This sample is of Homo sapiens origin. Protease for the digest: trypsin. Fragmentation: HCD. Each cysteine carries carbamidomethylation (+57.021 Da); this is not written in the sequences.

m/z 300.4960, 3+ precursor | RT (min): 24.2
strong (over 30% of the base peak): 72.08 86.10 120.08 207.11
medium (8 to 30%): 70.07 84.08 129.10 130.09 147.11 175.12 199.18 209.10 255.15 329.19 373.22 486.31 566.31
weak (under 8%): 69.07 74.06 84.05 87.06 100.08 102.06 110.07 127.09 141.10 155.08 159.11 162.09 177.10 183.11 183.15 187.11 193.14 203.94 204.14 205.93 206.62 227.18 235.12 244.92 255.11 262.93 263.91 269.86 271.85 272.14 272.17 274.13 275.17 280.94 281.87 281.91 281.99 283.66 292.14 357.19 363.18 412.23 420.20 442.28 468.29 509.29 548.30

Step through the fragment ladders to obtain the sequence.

The precursor ion at m/z 300.4960 carries charge 3+, so its neutral mass is 898.466 Da.

y ladder as read from the C-terminus, with water plus a proton (19.018) as the base:
y1 147.11: +128.09 = K
y2 204.14: +57.03 = G
y3 275.17: +71.03 = A
y4 412.23: +137.06 = H
y5 509.29: +97.06 = P
y6 566.31: +57.02 = G
The whole peptide (MH+) lies 333.16 above the last y ion, matching a gap that fits F + W (order open)

The steps fix [333.16]GPHAGK, where a mass stands for residues that they leave open.

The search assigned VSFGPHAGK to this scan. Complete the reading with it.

VSF accounts for the 333.16 gap (calc. 333.169).
Calculated mass 898.466 Da; observed 898.466 Da.

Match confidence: very high
Peaks accounted for: imm P at 70.07 | imm V at 72.08 | y1(2+) at 74.06 | imm K-17 at 84.08 | imm H at 110.07 | imm F at 120.08 | y1-18 at 129.10 | y1-17 at 130.09 | y1 at 147.11 | a2 at 159.11 | b2 at 187.11 | y2 at 204.14 | y4(2+) at 206.62 | y5(2+) at 255.15 | y3 at 275.17 | y6(2+) at 283.66 | int GPH at 292.14 | y7(2+) at 357.19 | int GPHA at 363.18 | y4 at 412.23 | y5 at 509.29 | y6 at 566.31